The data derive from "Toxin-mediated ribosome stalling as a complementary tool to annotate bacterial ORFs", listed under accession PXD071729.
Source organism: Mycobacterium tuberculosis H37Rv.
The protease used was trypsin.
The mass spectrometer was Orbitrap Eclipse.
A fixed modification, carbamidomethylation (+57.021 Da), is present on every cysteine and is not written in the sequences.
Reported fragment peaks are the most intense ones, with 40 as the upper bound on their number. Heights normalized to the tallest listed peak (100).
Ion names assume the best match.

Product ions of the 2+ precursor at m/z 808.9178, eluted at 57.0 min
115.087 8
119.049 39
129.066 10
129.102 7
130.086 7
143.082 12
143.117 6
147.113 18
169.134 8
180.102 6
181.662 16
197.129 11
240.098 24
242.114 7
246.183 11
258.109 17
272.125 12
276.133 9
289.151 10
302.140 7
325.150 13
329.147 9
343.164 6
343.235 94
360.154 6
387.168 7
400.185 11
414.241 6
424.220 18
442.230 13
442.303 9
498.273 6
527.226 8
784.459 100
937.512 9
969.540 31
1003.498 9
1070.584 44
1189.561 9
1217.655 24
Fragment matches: a2 (115.087) | y1-H2O (129.102) | y1-NH3 (130.086) | b2 (143.082) | y1 (147.113) | int. VP-CO (169.134) | int. VP (197.129) | int. EQ-H2O (240.098) | int. PGS (242.114) | y2 (246.183) | int. EQ (258.109) | b3 (272.125) | int. QF (276.133) | int. AEQ (329.147) | int. PGST (343.164) | y3 (343.235) | b4 (400.185) | int. PGSTV (442.230) | y4 (442.303) | y8 (784.459) | y10 (969.540) | y11 (1070.584) | y12 (1217.655)
Peptide candidates:
* AAEQFTGQPGSTVPVK (99%)
Modified residues: none | Chemical formula: C71H113N19O24 | Intensity explained: 73% | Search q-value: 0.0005 | Protein's organism: Mycobacterium tuberculosis | Precursor neutral mass: 1615.821 Da | Residues the ladder does not order: G7-Q8, P9-T12